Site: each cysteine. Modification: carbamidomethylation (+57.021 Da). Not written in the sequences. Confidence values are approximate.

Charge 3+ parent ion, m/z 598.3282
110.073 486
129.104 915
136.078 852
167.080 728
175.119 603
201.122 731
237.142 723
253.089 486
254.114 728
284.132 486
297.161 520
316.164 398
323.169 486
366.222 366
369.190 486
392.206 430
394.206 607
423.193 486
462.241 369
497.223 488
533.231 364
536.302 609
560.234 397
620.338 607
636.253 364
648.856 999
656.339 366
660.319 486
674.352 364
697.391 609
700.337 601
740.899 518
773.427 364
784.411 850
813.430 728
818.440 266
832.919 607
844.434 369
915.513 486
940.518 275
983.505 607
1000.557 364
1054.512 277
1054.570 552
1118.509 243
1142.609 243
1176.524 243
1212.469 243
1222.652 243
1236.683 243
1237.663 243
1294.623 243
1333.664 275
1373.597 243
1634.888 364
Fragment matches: 648.856 y12++, 784.411 y15++, 813.430 y6-NH3, 536.302 y9++, 697.391 y13++, 620.338 y11++, 175.119 y1, 700.337 y5-NH3, 1054.570 y9-NH3, 740.899 y14++, 323.169 int. PGPA, 1000.557 y8, 1222.652 y11-NH3
First choice: KPSSPGPAAAVLEEQRR
Certainty: confident
Monoisotopic mass: 1791.9591 Da; Bond coverage: 8 of 16; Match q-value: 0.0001; Observed mass: 1791.963 Da; Order taken from the database: K1-P2, P7-A8, A10-R16

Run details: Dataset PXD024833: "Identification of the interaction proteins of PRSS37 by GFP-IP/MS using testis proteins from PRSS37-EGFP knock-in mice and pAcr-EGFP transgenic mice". The sample originates from Mus musculus. The study seeks interaction partners of the testis serine protease PRSS37. GFP immunoprecipitations from testis lysates of PRSS37-EGFP knock-in heterozygous mice (three) were compared with those from pAcr-EGFP transgenic mice (three), which served as negative controls for nonspecific binding to anti-GFP beads. Testis lysates immunoprecipitated with anti-GFP mAb magnetic beads; SDS elution, TCA precipitation, reduction/alkylation, trypsin digestion; nanoLC C18 90 min gradient on TripleTOF 5600, IDA mode. Proteins were cut into peptides with trypsin. Acquisition instrument: TripleTOF 5600.